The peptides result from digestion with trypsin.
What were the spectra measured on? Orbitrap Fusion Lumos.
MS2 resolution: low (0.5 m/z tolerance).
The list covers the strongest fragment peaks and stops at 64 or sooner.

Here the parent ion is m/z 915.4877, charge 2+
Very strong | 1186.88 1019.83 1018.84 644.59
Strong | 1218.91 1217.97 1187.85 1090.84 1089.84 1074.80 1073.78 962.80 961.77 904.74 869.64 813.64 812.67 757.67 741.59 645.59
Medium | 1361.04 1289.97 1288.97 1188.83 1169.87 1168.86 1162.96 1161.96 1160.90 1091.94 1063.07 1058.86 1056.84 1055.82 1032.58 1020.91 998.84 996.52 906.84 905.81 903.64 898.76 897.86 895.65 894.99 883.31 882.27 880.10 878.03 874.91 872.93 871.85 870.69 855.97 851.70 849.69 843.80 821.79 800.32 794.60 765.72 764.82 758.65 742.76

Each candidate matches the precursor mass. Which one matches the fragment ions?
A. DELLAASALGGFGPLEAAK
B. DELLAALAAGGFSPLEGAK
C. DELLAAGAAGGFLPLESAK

The answer is C, DELLAAGAAGGFLPLESAK.

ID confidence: 99%
Fragment ions:
- y6, 644.59
- y6 isotope, 645.59
- b8, 741.59
- b8 isotope, 742.76
- y7, 757.67
- y7 isotope, 758.65
- b9-H2O, 794.60
- b9, 812.67
- b9 isotope, 813.64
- b10-H2O, 851.70
- b10, 869.64
- b10 isotope, 870.69
- y8, 904.74
- y8 isotope, 905.81
- y9, 961.77
- y9 isotope, 962.80
- y10, 1018.84
- y10 isotope, 1019.83
- b12-H2O, 1055.82
- b12, 1073.78
- b12 isotope, 1074.80
- y11, 1089.84
- y12, 1160.90
- y12 isotope, 1161.96
- b13-H2O, 1168.86
- b13, 1186.88
- b13 isotope, 1187.85
- y13, 1217.97
- y13 isotope, 1218.91
- y14, 1288.97
- y14 isotope, 1289.97